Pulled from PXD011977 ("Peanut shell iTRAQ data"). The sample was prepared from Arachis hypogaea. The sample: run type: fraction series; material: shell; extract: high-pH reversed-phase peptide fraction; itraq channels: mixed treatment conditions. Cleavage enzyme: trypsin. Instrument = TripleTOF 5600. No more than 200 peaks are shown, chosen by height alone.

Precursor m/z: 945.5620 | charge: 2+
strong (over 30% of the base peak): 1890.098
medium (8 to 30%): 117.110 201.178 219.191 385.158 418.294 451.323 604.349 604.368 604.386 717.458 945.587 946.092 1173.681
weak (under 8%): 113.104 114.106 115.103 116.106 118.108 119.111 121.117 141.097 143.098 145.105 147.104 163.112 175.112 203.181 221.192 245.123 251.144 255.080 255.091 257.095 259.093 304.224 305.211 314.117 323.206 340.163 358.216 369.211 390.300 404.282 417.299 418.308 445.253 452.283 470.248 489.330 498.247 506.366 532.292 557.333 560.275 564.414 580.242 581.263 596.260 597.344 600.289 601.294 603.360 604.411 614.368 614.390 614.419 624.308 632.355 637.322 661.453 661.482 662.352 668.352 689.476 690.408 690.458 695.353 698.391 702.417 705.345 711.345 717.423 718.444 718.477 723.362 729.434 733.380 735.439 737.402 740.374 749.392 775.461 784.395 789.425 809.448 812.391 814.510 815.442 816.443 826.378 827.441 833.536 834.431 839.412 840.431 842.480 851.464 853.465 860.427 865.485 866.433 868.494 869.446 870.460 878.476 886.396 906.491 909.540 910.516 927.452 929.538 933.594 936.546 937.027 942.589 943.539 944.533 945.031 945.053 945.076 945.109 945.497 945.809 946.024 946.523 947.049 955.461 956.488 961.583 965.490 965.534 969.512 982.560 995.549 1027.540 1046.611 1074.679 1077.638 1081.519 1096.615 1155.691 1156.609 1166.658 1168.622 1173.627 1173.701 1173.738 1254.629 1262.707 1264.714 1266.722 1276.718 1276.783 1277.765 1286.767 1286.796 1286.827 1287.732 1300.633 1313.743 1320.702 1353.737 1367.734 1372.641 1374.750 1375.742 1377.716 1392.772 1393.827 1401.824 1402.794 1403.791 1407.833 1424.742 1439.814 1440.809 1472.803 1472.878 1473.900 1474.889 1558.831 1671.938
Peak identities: 451.323 = y1 | 614.390 = y2 | 816.443 = y4 | 929.538 = y5 | 1173.627 = y7 | 1472.803 = y10 | 418.294 = b1 | 489.330 = b2 | 604.368 = b3 | 717.458 = b4 | 814.510 = b5 | 961.583 = b6 | 1074.679 = b7 | 1276.718 = b9 | 1156.609 = y7-NH3 | 390.300 = a1 | 936.546 = parent-H2O(2+) | 937.027 = parent-NH3(2+) | 1890.098 = parent | 358.216 = internal-IPF | 560.275 = internal-PFLSD | 113.104 = reporter | 114.106 = reporter | 115.103 = reporter | 116.106 = reporter | 117.110 = reporter | 118.108 = reporter | 119.111 = reporter | 121.117 = reporter
Potential peptides: {"[+304.2054]-IADIPFLSDYK[+304.2054]": "99%"}
Precursor mass error: +17.7 ppm | Backbone bonds with an ion: 9 of 10 | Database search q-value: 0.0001 | Measured neutral mass: 1889.109 Da | Residues whose order the peaks leave open: S8-D9